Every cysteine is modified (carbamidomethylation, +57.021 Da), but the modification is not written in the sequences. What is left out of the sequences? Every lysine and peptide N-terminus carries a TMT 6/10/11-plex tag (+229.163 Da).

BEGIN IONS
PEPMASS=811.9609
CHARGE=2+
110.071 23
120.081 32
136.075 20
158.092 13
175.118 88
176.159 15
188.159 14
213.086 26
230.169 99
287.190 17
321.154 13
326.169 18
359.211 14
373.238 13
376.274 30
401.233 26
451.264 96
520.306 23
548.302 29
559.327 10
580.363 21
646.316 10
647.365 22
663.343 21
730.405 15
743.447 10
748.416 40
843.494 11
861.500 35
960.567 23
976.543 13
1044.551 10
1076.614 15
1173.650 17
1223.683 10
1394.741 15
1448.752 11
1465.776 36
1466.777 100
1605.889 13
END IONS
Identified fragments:
120.081,immonium F
136.075,immonium Y
158.092,y1-NH3
175.118,y1
213.086,int(PD)
230.169,whole tag
287.190,b1
321.154,y2-NH3
326.169,int(PDL)
373.238,a2
401.233,b2
451.264,y3
520.306,a3
548.302,b3
646.316,y5-NH3
647.365,b4
663.343,y5
730.405,b5-H2O
748.416,b5
843.494,b6-H2O
861.500,b6
960.567,b7
976.543,y8
ID: GNFVTLVPDLYR
Confidence: near certain
Alternative assignments: none
Formula: C73[13C]4H120N17[15N]O20
Monoisotopic mass: 1621.9031 Da
Matched intensity: 66%
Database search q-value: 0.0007

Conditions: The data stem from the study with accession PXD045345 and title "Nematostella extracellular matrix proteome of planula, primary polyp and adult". The sample derives from Nematostella vectensis. Conditions of this sample: material: decellularized mesoglea (extracellular matrix). Enzymatic digestion was performed using trypsin. Acquired on Q Exactive.